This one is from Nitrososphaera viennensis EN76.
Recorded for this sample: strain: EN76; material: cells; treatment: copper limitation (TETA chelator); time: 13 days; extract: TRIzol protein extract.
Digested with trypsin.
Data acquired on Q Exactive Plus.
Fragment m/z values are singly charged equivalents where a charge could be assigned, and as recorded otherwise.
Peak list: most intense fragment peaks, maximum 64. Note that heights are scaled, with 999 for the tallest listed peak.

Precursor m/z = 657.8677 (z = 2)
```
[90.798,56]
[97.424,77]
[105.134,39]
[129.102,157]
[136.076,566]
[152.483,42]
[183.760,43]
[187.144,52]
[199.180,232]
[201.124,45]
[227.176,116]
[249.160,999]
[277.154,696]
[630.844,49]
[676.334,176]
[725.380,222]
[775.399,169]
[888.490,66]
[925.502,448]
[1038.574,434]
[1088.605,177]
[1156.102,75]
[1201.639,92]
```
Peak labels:
mz,ion
725.38,y6
925.50,y8 +TV
1038.57,y9 +L
1201.64,y10 +Y
277.15,b2 +IY
129.10,y1-H2O
249.16,a2
201.12,TV internal
136.08,Imm-Y
Best match: IYLTVSSEFKK
Probability correct: 0.90
Other candidates: none
PTMs: none
Precursor error: -1.7 ppm
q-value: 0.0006
Protein: non-specific serine/threonine protein kinase (NVIE_017380, A0A060HLA8)
Position in protein: 108-118
Observed mass: 1313.721 Da